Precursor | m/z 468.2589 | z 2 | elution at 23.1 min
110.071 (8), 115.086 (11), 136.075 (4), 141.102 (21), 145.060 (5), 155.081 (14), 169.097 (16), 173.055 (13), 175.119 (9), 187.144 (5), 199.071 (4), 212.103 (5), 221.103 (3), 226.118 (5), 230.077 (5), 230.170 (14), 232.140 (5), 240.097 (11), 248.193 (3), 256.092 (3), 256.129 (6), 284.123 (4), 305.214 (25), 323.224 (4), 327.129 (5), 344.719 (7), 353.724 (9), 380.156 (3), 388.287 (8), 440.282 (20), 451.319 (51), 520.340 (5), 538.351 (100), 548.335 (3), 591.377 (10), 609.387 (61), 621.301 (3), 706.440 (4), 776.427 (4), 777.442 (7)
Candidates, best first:
1. DGGPASK(tmtpro) 98%
Modifications: a TMTpro tag on K7
Precursor mass error: -1.3 ppm
Share of listed intensity explained: 74%
Protein: SWI/SNF complex subunit SMARCC1 (Smarcc1, P97496)
Location: 34-40
Organism: Mus musculus
Identified fragments:
* 141.102 = internal PA-CO
* 145.060 = a2
* 155.081 = internal GP
* 169.097 = internal PA
* 173.055 = b2
* 212.103 = internal GGP
* 226.118 = internal GPA
* 230.077 = b3
* 256.129 = internal PAS
* 305.214 = whole tag
* 327.129 = b4
* 344.719 = y4-H2O²⁺
* 353.724 = y4²⁺
* 380.156 = b5-H2O
* 451.319 = y1
* 520.340 = y2-H2O
* 538.351 = y2
* 591.377 = y3-H2O
* 609.387 = y3
* 706.440 = y4

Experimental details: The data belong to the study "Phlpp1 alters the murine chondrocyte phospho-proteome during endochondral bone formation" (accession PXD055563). Sample: Mus musculus. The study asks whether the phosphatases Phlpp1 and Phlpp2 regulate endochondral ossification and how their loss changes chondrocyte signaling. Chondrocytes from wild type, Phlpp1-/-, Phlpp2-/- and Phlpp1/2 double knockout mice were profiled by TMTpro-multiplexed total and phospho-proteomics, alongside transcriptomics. The sample: material: chondrocytes; extract: total protein (unenriched); fraction: 11. The peptides come from proteins digested with trypsin. Tandem mass spectra were obtained on Orbitrap Fusion Lumos.